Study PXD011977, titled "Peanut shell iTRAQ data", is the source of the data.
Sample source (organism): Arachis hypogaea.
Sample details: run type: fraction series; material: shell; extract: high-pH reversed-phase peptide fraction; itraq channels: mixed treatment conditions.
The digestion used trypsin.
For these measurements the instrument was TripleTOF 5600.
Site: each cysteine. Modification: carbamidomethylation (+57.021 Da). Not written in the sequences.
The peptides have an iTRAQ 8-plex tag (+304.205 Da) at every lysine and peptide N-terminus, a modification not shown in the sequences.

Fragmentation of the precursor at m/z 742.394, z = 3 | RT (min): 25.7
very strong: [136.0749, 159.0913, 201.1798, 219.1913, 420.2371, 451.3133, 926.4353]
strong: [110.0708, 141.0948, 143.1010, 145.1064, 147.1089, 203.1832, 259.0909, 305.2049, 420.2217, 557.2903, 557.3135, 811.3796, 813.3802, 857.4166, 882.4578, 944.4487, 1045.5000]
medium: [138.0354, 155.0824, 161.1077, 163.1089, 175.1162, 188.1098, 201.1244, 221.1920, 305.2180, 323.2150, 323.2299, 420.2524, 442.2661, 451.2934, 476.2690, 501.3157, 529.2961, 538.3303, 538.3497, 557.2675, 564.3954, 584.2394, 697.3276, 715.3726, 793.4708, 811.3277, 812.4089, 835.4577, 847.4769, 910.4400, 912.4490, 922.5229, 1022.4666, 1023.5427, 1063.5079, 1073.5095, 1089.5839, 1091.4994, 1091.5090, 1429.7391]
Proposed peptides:
#1 DHWNSFIVENDLK, probability 0.99
Modified residues: only the fixed ones | Chemical formula: C87[13C]14H153N25[15N]2O29 | Monoisotopic mass: 2224.1738 Da | Measured neutral mass: 2224.160 Da
Fragment matches:
| m/z | ion |
|---|---|
| 110.0708 | Imm-H |
| 159.0913 | Imm-W |
| 420.2371 | b1 |
| 451.3133 | y1 |
| 529.2961 | a2 |
| 557.2903 | b2 |
| 564.3954 | y2 |
| 715.3726 | a3 |
| 793.4708 | y4 |
| 857.4166 | b4 |
| 922.5229 | y5 |
| 926.4353 | b5-H2O |
| 944.4487 | b5 |
| 1073.5095 | b6-H2O |
| 1091.5090 | b6 |